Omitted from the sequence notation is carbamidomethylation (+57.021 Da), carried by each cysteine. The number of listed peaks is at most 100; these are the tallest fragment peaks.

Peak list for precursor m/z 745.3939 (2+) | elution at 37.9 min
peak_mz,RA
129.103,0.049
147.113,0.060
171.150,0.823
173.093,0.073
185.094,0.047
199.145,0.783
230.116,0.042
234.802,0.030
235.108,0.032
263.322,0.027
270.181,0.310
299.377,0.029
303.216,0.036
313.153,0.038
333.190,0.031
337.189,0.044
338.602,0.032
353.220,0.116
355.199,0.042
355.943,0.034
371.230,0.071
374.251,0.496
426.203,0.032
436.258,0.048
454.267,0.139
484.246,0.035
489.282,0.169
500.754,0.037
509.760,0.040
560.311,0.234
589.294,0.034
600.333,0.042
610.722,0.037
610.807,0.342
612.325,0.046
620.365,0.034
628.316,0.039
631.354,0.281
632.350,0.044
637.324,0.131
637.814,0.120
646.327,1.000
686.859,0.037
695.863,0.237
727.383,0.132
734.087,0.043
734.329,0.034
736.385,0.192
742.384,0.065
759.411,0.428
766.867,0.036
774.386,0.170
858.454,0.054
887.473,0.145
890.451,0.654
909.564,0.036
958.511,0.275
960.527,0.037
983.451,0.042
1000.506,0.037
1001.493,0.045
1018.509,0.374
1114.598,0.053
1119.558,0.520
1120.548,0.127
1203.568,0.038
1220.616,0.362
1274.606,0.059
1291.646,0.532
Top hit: VVATTQMQAADARK [0.99]
Modifications: none | Formula: C61H108N20O21S | Precursor error: +0.9 ppm | Source protein: Aminopeptidase N (Anpep, P97449) | Organism: Mus musculus | Measured neutral mass: 1488.773 Da | Order not shown by the fragments: none
Annotation: y(1)-18 = 129.10; y(1) = 147.11; a(2) = 171.15; int AT = 173.09; b(2) = 199.15; int TQ = 230.12; b(3) = 270.18; y(2) = 303.22; b(4)-18 = 353.22; b(4) = 371.23; y(3) = 374.25; b(5)-18 = 454.27; y(4) = 489.28; y(9)-18^2 = 500.75; y(9)^2 = 509.76; y(5) = 560.31; b(6) = 600.33; y(11)^2 = 610.81; y(6) = 631.35; y(12)-18^2 = 637.32; y(12)-17^2 = 637.81; y(12)^2 = 646.33; y(13)-18^2 = 686.86; y(13)^2 = 695.86; parent-18^2 = 736.39; y(7)-17 = 742.38; y(7) = 759.41; y(8) = 890.45; y(9)-18 = 1000.51; y(9) = 1018.51; y(10) = 1119.56; y(11)-17 = 1203.57; y(11) = 1220.62; y(12)-17 = 1274.61; y(12) = 1291.65

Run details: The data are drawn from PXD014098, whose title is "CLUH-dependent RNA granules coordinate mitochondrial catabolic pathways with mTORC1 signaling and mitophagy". Source organism: Mus musculus. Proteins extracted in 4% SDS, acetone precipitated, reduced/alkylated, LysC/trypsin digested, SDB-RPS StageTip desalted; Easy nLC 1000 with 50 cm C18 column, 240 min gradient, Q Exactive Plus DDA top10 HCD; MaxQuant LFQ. Sample details: material: primary hepatocytes; genotype: liver-specific Cluh knockout. Proteins were cut into peptides with trypsin. Fragmentation technique: HCD.